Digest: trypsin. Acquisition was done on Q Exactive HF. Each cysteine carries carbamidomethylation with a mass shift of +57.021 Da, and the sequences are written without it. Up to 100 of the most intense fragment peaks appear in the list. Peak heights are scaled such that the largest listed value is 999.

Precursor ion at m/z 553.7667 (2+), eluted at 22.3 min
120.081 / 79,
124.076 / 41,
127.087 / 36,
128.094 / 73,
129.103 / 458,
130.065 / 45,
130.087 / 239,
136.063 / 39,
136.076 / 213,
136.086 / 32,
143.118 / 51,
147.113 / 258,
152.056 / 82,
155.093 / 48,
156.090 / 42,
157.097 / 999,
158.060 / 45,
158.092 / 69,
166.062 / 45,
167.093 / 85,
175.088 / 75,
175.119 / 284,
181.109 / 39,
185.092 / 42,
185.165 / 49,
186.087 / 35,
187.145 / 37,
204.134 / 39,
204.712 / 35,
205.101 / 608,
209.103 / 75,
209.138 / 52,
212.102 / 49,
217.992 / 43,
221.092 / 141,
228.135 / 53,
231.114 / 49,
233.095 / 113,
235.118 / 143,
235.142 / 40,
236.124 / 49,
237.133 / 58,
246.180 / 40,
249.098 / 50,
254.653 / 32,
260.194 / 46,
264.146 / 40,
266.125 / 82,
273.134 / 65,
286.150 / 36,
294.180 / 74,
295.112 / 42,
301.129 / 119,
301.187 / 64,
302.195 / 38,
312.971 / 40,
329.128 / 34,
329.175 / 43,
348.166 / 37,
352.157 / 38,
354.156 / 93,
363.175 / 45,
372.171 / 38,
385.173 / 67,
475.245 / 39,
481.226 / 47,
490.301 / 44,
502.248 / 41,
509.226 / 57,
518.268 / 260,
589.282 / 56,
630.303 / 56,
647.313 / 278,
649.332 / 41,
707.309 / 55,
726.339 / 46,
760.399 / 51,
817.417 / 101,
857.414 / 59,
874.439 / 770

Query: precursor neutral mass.
Evaluating 2 × (m/z − 1.00728) gives 1105.519 Da.

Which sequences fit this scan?
TMGGIETNQR
How sure: 99%

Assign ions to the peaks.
{"874.44": "y8", "205.10": "a2", "175.12": "y1", "647.31": "y5", "518.27": "y4", "233.10": "b2", "817.42": "y7", "158.09": "y1-NH3", "857.41": "y8-NH3", "228.14": "internal-GGI", "760.40": "y6", "286.15": "y2-NH3", "329.13": "b4-H2O"}

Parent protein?
Fumarate reductase flavoprotein subunit (frdA, B4EWY7, Proteus mirabilis), residues 358 to 367.

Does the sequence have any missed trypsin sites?
It has none.

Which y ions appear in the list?
y1, y4, y5, y6, y7 and y8.

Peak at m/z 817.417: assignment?
m/z 817.417 corresponds to y7, i.e. the last 7 residues (GIETNQR), charge 1+.